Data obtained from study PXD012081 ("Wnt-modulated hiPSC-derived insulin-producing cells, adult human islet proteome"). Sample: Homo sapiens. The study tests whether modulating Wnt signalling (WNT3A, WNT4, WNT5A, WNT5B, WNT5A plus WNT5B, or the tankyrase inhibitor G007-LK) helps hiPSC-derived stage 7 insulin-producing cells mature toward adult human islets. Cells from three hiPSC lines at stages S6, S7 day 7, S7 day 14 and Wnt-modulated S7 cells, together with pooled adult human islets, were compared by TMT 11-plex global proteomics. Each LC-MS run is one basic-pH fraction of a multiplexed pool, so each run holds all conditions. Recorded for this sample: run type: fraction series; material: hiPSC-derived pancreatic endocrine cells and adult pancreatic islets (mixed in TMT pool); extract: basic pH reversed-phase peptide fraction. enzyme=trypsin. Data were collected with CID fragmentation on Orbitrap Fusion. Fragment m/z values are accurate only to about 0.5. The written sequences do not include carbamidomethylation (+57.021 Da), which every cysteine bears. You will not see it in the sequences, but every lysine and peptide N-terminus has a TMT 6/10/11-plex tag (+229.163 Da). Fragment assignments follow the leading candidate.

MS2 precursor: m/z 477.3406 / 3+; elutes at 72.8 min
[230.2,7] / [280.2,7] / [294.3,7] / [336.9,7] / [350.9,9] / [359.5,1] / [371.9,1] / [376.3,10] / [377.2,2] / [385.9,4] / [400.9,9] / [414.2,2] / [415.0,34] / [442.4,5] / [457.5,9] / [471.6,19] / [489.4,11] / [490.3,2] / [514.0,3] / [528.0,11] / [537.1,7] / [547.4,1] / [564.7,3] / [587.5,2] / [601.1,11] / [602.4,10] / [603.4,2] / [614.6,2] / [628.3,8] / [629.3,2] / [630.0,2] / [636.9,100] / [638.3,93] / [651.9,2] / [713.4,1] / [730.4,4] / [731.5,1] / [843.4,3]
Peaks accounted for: {"b1++": 294.3, "b2++": 350.9, "y1+": 376.3, "y1+ isotope": 377.2, "y2+": 489.4, "y2+ isotope": 490.3, "b6++": 528.0, "y5+": 730.4, "y5+ isotope": 731.5, "y6+": 843.4}
Interpretation: KLAVAIK, probability 75%; ALKGLLK, probability 25%